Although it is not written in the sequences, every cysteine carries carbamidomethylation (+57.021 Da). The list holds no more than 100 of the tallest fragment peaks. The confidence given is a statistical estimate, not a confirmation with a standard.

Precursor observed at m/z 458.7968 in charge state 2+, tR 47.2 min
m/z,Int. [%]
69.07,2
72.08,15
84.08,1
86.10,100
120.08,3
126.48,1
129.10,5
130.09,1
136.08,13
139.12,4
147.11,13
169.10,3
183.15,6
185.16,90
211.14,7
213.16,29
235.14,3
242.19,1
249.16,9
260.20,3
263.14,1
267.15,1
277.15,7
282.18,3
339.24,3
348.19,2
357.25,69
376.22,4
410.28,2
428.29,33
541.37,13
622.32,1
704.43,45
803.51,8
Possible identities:
1. IVYIAPLK [99%]
Backbone bonds with an ion: 7 of 7; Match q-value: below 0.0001; Protein's organism: Sordaria macrospora
Assigned peaks:
147.11: y1
260.20: y2
357.25: y3
428.29: y4
541.37: y5
704.43: y6
803.51: y7
213.16: b2
376.22: b3
129.10: y1-H2O
130.09: y1-NH3
242.19: y2-H2O
339.24: y3-H2O
410.28: y4-H2O
185.16: a2
169.10: internal AP
183.15: internal PL-CO
211.14: internal PL
235.14: internal VY-CO
249.16: internal YI-CO
263.14: internal VY
277.15: internal YI
282.18: internal IAP
348.19: internal YIA
72.08: imm(V)
84.08: imm(K-NH3)
86.10: imm(L/I)
136.08: imm(Y)

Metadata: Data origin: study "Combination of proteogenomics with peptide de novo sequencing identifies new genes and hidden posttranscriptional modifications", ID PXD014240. organism=Sordaria macrospora. The sample: strain: R19027 (wild type); genotype: wild type; genome: PRJNA391581; material: mycelium; time: 7 days; medium: BMM liquid medium; method: trypsin digestion, pH 8. For digestion, trypsin was used.